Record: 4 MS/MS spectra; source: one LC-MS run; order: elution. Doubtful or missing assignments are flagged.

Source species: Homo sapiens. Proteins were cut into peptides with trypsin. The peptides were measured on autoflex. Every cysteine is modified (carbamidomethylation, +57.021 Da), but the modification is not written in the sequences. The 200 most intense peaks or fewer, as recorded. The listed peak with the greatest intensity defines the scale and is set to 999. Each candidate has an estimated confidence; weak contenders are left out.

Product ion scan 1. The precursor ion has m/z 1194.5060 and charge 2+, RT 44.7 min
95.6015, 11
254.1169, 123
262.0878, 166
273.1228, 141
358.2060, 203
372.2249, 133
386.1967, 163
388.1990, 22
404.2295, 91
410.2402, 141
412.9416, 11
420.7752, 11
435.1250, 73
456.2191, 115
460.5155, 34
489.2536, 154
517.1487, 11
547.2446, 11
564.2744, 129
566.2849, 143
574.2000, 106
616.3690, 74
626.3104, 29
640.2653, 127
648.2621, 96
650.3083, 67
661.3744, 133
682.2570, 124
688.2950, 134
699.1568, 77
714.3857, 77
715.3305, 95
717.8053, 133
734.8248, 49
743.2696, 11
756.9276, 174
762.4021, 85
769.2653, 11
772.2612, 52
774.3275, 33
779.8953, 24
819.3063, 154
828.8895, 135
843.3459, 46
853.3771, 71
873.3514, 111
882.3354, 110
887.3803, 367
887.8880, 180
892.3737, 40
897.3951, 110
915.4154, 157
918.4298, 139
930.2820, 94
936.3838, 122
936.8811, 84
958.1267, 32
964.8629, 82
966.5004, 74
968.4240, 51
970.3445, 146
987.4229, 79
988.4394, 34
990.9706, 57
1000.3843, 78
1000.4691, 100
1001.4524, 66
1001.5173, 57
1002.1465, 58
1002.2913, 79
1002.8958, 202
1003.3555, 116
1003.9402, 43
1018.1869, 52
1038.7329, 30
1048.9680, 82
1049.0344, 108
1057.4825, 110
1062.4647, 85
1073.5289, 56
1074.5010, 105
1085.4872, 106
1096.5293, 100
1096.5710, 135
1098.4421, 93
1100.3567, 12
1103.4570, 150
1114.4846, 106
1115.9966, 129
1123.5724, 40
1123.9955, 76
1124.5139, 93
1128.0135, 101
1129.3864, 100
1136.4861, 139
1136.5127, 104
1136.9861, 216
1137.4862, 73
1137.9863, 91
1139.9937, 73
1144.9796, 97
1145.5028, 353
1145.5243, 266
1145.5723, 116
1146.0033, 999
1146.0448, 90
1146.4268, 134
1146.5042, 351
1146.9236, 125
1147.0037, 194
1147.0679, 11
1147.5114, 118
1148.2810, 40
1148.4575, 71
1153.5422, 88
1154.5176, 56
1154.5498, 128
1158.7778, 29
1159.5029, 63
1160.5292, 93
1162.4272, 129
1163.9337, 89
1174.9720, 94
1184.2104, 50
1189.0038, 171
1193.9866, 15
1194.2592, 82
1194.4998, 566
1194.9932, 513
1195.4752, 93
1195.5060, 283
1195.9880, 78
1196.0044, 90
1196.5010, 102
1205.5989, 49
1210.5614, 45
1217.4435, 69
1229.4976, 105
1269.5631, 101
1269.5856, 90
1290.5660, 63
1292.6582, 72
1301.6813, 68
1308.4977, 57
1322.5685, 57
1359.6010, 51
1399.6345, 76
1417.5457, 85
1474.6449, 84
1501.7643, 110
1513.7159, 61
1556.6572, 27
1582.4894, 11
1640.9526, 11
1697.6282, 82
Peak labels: 1098.4421 y9, 1229.4976 y10, 936.3838 y16²⁺, 273.1228 b3, 386.1967 b4, 1159.5029 b11, 1290.5660 b12, 1474.6449 b14, 715.3305 y6-H3PO4, 1000.4691 y9-H3PO4, 887.3803 y16-H3PO4²⁺, 1359.6010 b13-H2O, 358.2060 a4, 1145.5243 p-H3PO4²⁺, 1194.4998 p²⁺, 887.8880 y16-H3PO4²⁺ 13C, 936.8811 y16²⁺ 13C, 1194.9932 p²⁺ 13C
Likeliest peptide: ASNIMPSSSFHMSPTS(+79.97)NEDLR
Certainty: 60%
Close rivals: ASNIMPSSSFHMS(+79.97)PTSNEDLR (25%); ASNIMPSSSFHMSPT(+79.97)SNEDLR (10%)

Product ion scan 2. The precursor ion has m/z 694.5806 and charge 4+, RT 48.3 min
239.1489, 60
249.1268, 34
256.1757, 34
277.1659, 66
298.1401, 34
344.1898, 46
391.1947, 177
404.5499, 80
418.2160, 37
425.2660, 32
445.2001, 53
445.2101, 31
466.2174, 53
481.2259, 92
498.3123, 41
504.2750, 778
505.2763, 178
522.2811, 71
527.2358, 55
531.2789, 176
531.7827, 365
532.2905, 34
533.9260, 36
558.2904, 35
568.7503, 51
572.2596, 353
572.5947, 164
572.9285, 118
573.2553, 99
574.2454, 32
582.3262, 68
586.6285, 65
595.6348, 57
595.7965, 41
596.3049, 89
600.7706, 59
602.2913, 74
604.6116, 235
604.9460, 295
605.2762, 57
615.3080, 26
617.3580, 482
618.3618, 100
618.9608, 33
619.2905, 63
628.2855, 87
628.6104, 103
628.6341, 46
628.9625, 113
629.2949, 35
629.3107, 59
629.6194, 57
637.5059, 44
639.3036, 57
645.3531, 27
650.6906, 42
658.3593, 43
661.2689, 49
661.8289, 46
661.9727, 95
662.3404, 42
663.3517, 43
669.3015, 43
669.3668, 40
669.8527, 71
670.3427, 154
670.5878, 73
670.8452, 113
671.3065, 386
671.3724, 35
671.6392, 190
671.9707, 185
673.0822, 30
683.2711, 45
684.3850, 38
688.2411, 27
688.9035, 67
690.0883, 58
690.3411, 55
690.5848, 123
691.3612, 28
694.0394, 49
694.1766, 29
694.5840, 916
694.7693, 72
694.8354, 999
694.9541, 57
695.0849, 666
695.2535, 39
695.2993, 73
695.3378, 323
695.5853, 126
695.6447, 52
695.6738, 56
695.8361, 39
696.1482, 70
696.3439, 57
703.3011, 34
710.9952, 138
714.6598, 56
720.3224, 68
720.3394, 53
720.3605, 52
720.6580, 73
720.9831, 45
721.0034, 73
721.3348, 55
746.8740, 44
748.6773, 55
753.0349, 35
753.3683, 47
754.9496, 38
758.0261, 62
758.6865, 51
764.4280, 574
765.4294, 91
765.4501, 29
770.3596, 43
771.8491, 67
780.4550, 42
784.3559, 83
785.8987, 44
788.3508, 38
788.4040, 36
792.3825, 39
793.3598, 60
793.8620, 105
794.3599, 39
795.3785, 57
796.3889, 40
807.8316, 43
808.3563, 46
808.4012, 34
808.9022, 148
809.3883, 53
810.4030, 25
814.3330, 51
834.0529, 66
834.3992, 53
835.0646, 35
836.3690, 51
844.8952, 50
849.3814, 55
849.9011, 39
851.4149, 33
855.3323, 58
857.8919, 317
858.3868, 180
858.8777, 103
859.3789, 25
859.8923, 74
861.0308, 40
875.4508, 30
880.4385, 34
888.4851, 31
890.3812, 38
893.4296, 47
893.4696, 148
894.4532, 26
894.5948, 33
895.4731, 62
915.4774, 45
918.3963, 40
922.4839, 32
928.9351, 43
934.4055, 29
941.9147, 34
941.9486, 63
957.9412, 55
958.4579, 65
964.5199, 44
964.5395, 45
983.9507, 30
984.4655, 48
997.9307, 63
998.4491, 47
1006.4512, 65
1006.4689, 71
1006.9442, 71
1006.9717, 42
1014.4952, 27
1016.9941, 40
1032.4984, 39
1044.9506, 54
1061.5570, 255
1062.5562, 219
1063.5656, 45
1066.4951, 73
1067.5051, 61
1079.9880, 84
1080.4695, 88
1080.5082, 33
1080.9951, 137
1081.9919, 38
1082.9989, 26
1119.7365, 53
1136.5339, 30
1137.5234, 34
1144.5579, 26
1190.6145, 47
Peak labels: 391.1947 y3, 504.2750 y4, 617.3580 y5, 764.4280 y6, 893.4696 y7, 964.5199 y8, 1061.5570 y9, 531.2789 y9²⁺, 1190.6145 y10, 595.7965 y10²⁺, 788.4040 y13²⁺, 690.3411 y18³⁺, 256.1757 b2, 1014.4952 b9, 572.2596 b10²⁺, 600.7706 b11²⁺, 669.3015 b12²⁺, 793.3598 b14²⁺, 857.8919 b15²⁺, 604.6116 b16³⁺, 941.9486 b17²⁺, 628.2855 b17³⁺, 1006.4512 b18²⁺, 671.3065 b18³⁺, 1079.9880 b19²⁺, 720.3224 b19³⁺, 1136.5339 b20²⁺, 758.0261 b20³⁺, 834.0529 b22³⁺, 875.4508 y7-H2O, 522.2811 y9-H2O²⁺, 808.4012 y14-NH3²⁺, 239.1489 b2-NH3, 784.3559 b14-H2O²⁺, 808.9022 b15-H3PO4²⁺, 849.3814 b15-NH3²⁺, 997.9307 b18-NH3²⁺, 690.0883 p-H2O⁴⁺, 694.5840 p⁴⁺, 298.1401 internal-EPA, 445.2101 internal-FEPA, 558.2904 internal-PAEFI, 671.3724 internal-PAEFII, 505.2763 y4 13C, 604.9460 b16³⁺ 13C, 605.2762 b16³⁺ 13C2, 618.3618 y5 13C, 671.6392 b18³⁺ 13C, 671.9707 b18³⁺ 13C2, 694.8354 p⁴⁺ 13C, 695.0849 p⁴⁺ 13C2, 695.3378 p⁴⁺ 13C3, 720.6580 b19³⁺ 13C, 765.4294 y6 13C, 793.8620 b14²⁺ 13C, 794.3599 b14²⁺ 13C2, 858.3868 b15²⁺ 13C, 1006.9442 b18²⁺ 13C, 1062.5562 y9 13C, 1063.5656 y9 13C2
Likeliest peptide: VRVS(+79.97)GQGLHEGHTFEPAEFIIDTR
Certainty: 85%
Close rivals: VRVSGQGLHEGHT(+79.97)FEPAEFIIDTR (15%)
Chemical formula: C119H184N35O40P
Matched intensity: 57%

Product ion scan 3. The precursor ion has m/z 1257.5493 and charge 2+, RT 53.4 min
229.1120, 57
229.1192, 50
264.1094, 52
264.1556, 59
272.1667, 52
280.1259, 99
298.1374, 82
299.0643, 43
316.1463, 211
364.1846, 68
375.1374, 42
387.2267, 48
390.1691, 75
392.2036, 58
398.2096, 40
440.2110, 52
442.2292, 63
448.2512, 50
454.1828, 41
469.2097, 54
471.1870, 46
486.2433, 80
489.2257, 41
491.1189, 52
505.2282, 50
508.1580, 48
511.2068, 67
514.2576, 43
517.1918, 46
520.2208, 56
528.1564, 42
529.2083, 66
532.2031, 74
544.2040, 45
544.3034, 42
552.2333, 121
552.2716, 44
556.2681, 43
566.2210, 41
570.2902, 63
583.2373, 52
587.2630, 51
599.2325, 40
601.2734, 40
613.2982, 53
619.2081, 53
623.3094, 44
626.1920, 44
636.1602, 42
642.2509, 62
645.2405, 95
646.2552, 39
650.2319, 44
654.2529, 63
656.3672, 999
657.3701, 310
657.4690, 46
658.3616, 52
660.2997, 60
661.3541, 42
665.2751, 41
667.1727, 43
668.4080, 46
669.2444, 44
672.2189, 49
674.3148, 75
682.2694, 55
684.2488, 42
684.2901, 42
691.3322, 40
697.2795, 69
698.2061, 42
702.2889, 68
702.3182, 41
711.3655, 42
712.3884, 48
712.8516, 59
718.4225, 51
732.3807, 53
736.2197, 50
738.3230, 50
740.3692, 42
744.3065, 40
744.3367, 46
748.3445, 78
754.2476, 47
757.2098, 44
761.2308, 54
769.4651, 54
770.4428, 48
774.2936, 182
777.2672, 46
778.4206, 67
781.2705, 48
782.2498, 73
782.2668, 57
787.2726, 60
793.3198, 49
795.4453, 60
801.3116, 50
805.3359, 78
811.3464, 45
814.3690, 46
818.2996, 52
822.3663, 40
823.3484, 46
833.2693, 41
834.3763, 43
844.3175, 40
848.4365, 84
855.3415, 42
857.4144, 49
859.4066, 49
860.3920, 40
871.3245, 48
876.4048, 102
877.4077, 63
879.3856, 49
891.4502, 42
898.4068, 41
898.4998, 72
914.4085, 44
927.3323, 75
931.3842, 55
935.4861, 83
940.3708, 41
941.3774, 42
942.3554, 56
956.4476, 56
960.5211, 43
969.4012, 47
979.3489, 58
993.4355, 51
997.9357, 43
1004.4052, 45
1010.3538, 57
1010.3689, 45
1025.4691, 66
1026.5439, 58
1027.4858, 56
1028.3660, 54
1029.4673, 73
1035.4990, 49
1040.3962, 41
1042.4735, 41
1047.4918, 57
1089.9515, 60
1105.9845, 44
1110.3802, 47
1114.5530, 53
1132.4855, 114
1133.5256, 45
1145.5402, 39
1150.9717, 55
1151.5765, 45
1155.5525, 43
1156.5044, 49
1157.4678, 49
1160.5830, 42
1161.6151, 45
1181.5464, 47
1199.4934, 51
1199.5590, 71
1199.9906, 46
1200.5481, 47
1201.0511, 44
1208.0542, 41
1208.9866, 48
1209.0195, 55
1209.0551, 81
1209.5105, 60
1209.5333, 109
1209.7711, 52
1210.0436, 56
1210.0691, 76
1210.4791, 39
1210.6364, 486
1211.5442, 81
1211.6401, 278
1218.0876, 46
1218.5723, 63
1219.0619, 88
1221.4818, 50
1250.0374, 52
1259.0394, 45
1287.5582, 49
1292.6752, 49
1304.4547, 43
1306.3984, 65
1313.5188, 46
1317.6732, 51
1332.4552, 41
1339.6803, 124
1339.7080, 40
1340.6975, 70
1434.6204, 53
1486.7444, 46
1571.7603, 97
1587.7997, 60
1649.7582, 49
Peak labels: 656.3672 y6, 769.4651 y7, 898.4998 y8, 1026.5439 y9, 1210.6364 y11, 1339.6803 y12, 1486.7444 y13, 1587.7997 y14, 229.1192 b2, 316.1463 b3, 669.2444 b6, 927.3323 b8, 1028.3660 b9, 997.9357 y17-H2O²⁺, 1199.4934 y21-NH3²⁺, 298.1374 b3-H2O, 1010.3538 b9-H2O, 657.3701 y6 13C, 1199.9906 y21-NH3²⁺ 13C, 1211.6401 y11 13C
Likeliest peptide: VESVSS(+79.97)EETFEPSQELPAEALR
Certainty: 50%
Close rivals: VESVS(+79.97)SEETFEPSQELPAEALR (40%); none of these (10%)

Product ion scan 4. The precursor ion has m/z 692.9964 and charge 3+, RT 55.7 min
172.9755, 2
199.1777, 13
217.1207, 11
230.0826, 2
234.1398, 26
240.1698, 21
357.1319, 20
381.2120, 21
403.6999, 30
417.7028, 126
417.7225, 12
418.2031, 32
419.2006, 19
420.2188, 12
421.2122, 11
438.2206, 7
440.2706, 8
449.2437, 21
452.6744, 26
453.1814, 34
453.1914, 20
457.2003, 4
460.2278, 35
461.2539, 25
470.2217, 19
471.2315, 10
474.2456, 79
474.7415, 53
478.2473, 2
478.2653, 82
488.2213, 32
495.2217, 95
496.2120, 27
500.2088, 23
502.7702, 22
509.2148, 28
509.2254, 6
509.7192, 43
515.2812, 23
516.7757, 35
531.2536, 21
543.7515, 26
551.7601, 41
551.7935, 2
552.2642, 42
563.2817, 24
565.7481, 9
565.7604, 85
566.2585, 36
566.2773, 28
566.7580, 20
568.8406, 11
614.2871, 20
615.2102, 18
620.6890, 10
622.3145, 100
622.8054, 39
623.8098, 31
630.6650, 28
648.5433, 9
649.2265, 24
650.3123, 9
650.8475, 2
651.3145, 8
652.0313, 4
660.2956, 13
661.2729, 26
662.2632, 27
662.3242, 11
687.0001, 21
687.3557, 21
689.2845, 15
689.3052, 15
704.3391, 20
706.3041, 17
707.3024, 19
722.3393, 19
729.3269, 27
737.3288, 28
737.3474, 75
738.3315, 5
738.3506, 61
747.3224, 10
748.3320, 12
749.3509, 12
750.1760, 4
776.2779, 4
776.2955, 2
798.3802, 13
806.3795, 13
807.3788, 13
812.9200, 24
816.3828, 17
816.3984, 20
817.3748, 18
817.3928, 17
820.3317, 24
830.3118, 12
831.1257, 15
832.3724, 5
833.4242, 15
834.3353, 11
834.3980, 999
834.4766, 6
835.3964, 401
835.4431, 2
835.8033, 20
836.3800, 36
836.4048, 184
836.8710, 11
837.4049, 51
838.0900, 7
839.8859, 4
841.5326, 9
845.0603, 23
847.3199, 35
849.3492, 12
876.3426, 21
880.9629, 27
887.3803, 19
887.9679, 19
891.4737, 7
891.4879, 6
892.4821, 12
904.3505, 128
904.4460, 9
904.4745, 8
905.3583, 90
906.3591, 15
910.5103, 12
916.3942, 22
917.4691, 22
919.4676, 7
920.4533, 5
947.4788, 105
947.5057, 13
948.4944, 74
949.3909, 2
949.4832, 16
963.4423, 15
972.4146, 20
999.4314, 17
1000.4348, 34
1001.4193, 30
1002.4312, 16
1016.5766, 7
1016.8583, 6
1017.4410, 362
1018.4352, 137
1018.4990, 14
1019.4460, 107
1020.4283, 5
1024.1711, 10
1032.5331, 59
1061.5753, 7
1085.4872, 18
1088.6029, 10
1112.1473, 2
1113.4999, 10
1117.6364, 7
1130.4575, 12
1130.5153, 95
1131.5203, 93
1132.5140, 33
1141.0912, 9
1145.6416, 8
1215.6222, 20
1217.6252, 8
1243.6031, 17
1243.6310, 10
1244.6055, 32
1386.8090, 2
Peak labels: 234.1398 y2, 381.2120 y3, 478.2653 y4, 650.3123 y6, 737.3474 y7, 834.3980 y8, 417.7028 y8²⁺, 947.4788 y9, 474.2456 y9²⁺, 661.2729 b6, 776.2955 b7, 847.3199 b8, 904.3505 b9, 452.6744 b9²⁺, 1017.4410 b10, 509.2148 b10²⁺, 1130.5153 b11, 565.7604 b11²⁺, 1243.6031 b12, 622.3145 b12²⁺, 217.1207 y2-NH3, 816.3828 y8-H2O, 817.3748 y8-NH3, 563.2817 b6-H3PO4, 749.3509 b8-H3PO4, 806.3795 b9-H3PO4, 403.6999 b9-H3PO4²⁺, 919.4676 b10-H3PO4, 999.4314 b10-H2O, 460.2278 b10-H3PO4²⁺, 500.2088 b10-H2O²⁺, 1032.5331 b11-H3PO4, 516.7757 b11-H3PO4²⁺, 1145.6416 b12-H3PO4, 839.8859 b17-H2O²⁺, 687.0001 p-H2O³⁺, 418.2031 y8²⁺ 13C, 566.2585 b11²⁺ 13C, 566.7580 b11²⁺ 13C2, 738.3506 y7 13C, 807.3788 b9-H3PO4 13C, 817.3928 y8-H2O 13C, 835.3964 y8 13C, 905.3583 b9 13C, 906.3591 b9 13C2, 1131.5203 b11 13C, 1132.5140 b11 13C2
Likeliest peptide: GSVHS(+79.97)LDAGLLLPSGDPFSK
Certainty: 60%
Close rivals: GS(+79.97)VHSLDAGLLLPSGDPFSK (30%)